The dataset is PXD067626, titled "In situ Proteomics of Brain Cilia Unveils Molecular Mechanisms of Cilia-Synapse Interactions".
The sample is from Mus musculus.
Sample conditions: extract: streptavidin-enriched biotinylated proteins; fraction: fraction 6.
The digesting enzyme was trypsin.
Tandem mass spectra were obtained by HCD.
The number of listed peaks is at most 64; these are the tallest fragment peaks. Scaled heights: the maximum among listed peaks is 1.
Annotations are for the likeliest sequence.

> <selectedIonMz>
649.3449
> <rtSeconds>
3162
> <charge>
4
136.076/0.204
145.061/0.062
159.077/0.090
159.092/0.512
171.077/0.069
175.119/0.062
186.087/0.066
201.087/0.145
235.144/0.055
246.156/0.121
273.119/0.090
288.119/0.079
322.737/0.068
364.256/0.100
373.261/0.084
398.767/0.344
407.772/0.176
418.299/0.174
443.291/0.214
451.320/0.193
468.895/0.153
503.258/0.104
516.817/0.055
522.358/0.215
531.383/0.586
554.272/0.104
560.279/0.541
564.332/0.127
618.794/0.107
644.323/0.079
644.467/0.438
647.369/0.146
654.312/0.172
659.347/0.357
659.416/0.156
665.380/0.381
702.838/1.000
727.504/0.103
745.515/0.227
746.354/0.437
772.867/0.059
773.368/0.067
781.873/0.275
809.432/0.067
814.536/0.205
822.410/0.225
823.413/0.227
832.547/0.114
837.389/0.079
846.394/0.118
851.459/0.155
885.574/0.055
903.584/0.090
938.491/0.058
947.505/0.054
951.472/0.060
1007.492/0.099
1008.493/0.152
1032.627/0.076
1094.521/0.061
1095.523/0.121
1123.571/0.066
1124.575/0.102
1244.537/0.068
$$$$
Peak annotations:
451.320: y1 +K(tmtpro)
522.358: y2 +A
659.416: y3 +H
947.505: y5 +C(cam)Q
554.272: y6++ +C(cam)
618.794: y7++ +E
654.312: y8++ +A
702.838: y9++ +P
468.895: y9+++
746.354: y10++ +S
781.873: y11++ +A
846.394: y12++ +E
418.299: b1 +(tmtpro)-L
531.383: b2 +I
644.467: b3 +I
745.515: b4 +T
832.547: b5 +S
903.584: b6 +A
1032.627: b7 +E
772.867: y11-H2O++
837.389: y12-H2O++
727.504: b4-H2O
814.536: b5-H2O
885.574: b6-H2O
159.077: int. SA
201.087: int. AE
288.119: int. SAE
773.368: y11-H2O++ isotope
Proposed peptide: (tmtpro)-LIITSAEASPAEC(cam)C(cam)QHAK(tmtpro)
Est. probability: 0.99
Modifications: a TMTpro tag on the N-terminus, carbamidomethylation on C13, carbamidomethylation on C14 and a TMTpro tag on K18 | Monoisotopic mass: 2593.3489 Da | Precursor mass error: +0.6 ppm | Cleavages seen: 16 of 17 | Protein match: GTPase-activating protein and VPS9 domain-containing protein 1 (Gapvd1, Q6PAR5) | Residues: 58-75 | Taxon: Mus musculus | Residues whose order the peaks leave open: C14-Q15